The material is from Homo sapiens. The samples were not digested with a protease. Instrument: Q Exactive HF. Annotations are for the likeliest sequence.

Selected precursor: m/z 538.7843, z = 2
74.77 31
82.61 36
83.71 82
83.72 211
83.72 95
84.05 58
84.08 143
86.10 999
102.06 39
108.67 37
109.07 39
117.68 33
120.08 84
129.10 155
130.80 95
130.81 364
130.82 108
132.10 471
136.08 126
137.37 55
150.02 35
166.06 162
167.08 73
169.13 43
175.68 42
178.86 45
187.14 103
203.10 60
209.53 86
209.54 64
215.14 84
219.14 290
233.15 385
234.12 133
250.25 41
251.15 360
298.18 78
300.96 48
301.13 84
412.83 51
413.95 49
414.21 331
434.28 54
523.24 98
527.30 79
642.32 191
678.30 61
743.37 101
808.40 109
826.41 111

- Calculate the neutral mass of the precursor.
  Taking the proton mass 1.00728 off the m/z and then multiplying by 2 gives 1075.554 Da.

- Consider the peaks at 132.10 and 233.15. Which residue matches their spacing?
  For a gap of 101.05, the match is threonine (T), with residue mass 101.05.

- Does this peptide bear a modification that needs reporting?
  Negative.

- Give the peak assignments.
  132.10 [y1 +L]; 233.15 [y2 +T]; 251.15 [b2 +IH]; 414.21 [b3 +Y]; 527.30 [b4 +L]; 642.32 [b5 +D]; 743.37 [b6 +T]; 215.14 [y2-H2O]; 808.40 [y7-H2O]; 203.10 [internal-TT]; 301.13 [internal-HY]; 86.10 [imm L/I]; 136.08 [imm Y]

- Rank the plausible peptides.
  IHYLDTTTL
Reliability: 99%

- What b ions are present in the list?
  b2, b3, b4, b5 and b6.

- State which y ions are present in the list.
  y1 and y2.

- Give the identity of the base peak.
  The identity of the m/z 86.10 peak is imm L/I: the immonium ion of leucine or isoleucine.

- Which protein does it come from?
  Crk-like protein (CRKL, P46109), residues 90 to 98; the same sequence is also encoded elsewhere (other genes: 1).